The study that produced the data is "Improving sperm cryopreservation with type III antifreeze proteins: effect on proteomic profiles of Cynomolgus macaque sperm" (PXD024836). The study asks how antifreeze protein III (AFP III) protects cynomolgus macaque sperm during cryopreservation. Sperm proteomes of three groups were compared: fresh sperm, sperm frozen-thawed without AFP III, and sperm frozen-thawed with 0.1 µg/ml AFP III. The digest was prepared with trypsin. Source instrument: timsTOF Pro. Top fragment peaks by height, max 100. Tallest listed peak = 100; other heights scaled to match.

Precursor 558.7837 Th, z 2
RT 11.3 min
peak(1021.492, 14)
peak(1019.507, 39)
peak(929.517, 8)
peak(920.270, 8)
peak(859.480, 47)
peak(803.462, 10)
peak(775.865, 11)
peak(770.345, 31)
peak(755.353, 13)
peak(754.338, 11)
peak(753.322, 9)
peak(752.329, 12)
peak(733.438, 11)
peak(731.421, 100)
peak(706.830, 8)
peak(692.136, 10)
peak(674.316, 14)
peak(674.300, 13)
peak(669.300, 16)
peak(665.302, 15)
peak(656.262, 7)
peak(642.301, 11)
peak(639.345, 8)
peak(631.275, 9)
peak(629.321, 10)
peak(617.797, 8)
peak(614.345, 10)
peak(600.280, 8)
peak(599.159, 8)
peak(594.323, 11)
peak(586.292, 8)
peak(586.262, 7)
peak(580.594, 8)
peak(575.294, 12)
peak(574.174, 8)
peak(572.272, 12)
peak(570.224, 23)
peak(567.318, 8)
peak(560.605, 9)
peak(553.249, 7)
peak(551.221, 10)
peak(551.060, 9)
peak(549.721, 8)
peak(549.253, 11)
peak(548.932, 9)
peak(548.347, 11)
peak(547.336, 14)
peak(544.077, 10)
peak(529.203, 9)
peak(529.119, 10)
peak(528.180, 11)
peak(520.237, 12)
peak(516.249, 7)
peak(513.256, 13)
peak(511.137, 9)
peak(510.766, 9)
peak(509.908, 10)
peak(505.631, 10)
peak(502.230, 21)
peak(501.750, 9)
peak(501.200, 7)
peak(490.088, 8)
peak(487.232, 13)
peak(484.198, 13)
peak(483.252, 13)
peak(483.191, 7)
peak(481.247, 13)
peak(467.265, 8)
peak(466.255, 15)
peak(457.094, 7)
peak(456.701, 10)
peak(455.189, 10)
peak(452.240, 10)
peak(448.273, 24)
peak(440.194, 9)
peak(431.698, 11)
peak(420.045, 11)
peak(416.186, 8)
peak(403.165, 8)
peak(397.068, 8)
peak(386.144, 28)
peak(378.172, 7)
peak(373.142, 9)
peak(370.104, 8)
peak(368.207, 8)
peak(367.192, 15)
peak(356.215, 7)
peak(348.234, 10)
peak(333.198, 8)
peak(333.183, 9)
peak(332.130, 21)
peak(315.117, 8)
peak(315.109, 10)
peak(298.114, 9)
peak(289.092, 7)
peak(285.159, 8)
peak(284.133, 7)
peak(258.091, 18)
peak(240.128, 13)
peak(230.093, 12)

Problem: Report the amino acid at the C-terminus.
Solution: Lysine [K].

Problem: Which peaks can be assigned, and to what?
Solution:
448.27: y4+
547.34: y5+ +V
731.42: y7+ +PS
859.48: y9+ +GA
1019.51: y10+ +C(+57.02)
258.09: b2+ +PC(+57.02)
315.11: b3+ +G
386.14: b4+ +A
483.19: b5+ +P
570.22: b6+ +S
669.30: b7+ +V
770.35: b8+ +T
501.75: y10-NH3++
752.33: b8-H2O+
230.09: a2+
289.09: internal C(+57.02)GA

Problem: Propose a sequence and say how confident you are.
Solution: PC(+57.02)GAPSVTVTK (very high, 99%)

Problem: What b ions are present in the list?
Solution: b2, b3, b4, b5, b6, b7 and b8.

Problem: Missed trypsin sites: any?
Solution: No missed cleavages.

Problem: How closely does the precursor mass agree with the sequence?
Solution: Theoretical m/z = 558.7895, thus error = -10.4 ppm.

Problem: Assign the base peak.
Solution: m/z 731.421 is y7+: the last 7 residues (PSVTVTK), charge 1+.